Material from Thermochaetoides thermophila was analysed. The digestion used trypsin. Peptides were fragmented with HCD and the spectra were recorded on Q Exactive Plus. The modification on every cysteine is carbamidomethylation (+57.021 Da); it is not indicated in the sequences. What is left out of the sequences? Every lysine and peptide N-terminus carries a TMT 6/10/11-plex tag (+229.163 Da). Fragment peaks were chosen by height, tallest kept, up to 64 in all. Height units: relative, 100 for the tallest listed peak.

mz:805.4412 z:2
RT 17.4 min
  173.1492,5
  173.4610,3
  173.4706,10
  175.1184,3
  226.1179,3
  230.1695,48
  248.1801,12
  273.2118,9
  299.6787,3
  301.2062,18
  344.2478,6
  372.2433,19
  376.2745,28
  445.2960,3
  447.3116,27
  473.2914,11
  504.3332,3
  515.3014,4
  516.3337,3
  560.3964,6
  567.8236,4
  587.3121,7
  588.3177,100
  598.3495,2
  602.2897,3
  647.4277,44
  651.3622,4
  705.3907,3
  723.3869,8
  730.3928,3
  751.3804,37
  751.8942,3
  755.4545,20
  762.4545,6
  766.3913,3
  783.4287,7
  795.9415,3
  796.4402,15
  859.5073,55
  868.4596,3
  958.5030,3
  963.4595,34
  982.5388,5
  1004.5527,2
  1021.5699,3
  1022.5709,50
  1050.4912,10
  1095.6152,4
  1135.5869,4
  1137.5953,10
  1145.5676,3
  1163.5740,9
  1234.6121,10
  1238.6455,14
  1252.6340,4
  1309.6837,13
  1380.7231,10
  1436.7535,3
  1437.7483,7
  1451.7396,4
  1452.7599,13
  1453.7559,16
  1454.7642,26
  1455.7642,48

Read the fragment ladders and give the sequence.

Precursor: m/z 805.4412; charge: 2+; neutral mass: 1608.868 Da.

For the y series, read from the C-terminus and start from water plus a proton (19.018):
y1 376.2745: +357.2567 = K(+229.16)
y2 447.3116: +71.0371 = A
y3 560.3964: +113.0848 = L/I
y4 647.4277: +87.0313 = S
y5 762.4545: +115.0268 = D
y6 859.5073: +97.0528 = P
y7 1022.5709: +163.0636 = Y
y8 1137.5953: +115.0244 = D
y9 1238.6455: +101.0502 = T
y10 1309.6837: +71.0382 = A
From the last y ion to the whole peptide (MH+): 300.19 = A with the terminal +229.16

b ions: N-terminus first, starting mass one proton (1.007):
b1 301.2062: +300.1989 = A with the terminal +229.16
b2 372.2433: +71.0371 = A
b3 473.2914: +101.0481 = T
b4 588.3177: +115.0263 = D
b5 751.3804: +163.0627 = Y
b7 963.4595: +212.0791 = a gap that may be D + P (this step gives no order)
b8 1050.4912: +87.0317 = S
b9 1163.5740: +113.0828 = L/I
b10 1234.6121: +71.0381 = A
Subtract the last b ion from the whole peptide (MH+, less water): 357.25 = K(+229.16)

Matched peptide: AATDYPDSIAK. Calculated mass: 1608.876 Da. These steps cannot tell L from I.

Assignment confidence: confident, 99%
Explained peaks: 230.1695 intact tag | 273.2118 a1 | 301.2062 b1 | 344.2478 a2 | 372.2433 b2 | 376.2745 y1 | 445.2960 a3 | 447.3116 y2 | 473.2914 b3 | 560.3964 y3 | 588.3177 b4 | 647.4277 y4 | 723.3869 a5 | 751.3804 b5 | 762.4545 y5 | 796.4402 parent-H2O^2 | 859.5073 y6 | 963.4595 b7 | 1004.5527 y7-H2O | 1022.5709 y7 | 1050.4912 b8 | 1135.5869 a9 | 1137.5953 y8 | 1145.5676 b9-H2O | 1163.5740 b9 | 1234.6121 b10 | 1238.6455 y9 | 1309.6837 y10